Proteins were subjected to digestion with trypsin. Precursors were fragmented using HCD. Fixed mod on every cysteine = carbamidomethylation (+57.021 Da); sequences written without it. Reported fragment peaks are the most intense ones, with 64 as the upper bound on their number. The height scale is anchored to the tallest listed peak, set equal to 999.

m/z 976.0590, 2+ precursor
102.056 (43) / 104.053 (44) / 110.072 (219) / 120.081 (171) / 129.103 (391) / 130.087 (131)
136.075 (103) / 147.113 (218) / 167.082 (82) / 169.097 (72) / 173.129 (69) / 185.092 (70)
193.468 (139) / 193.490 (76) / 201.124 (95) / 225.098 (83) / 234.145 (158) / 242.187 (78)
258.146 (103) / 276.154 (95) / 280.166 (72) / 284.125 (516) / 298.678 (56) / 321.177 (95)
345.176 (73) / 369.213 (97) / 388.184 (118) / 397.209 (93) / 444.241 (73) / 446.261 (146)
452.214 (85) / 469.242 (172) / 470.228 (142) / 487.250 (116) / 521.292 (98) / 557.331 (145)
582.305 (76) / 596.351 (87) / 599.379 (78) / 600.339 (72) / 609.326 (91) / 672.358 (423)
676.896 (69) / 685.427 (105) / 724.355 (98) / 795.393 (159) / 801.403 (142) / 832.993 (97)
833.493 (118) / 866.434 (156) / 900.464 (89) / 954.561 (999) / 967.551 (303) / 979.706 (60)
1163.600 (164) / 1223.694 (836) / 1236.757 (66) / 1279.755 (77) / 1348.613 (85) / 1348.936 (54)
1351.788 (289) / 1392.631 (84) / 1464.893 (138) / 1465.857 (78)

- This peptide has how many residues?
  The peptide has 17 residues.

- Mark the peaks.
  147.113 is y1, 276.154 is y2, 446.261 is y4, 672.358 is y6, 801.403 is y7, 900.464 is y8, 1223.694 is y11, 1351.788 is y12, 1464.893 is y13, 832.993 is y15²⁺, 388.184 is b3, 487.250 is b4, 600.339 is b5, 1279.755 is b11, 129.103 is y1-H2O, 130.087 is y1-NH3, 258.146 is y2-H2O, 469.242 is b4-H2O, 470.228 is b4-NH3, 967.551 is precursor-NH3²⁺, 284.125 is int PEG, 397.209 is int PEGL, 102.056 is E immonium, 833.493 is y15²⁺ isotope

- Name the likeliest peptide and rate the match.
  (+43.01)-KDTVIKPLLVEPEGLEK (confidence 0.90) or K(+43.01)DTVIKPLLVEPEGLEK (confidence 0.05)

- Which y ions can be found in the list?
  y1, y2, y4, y6, y7, y8, y11, y12, y13 and y15.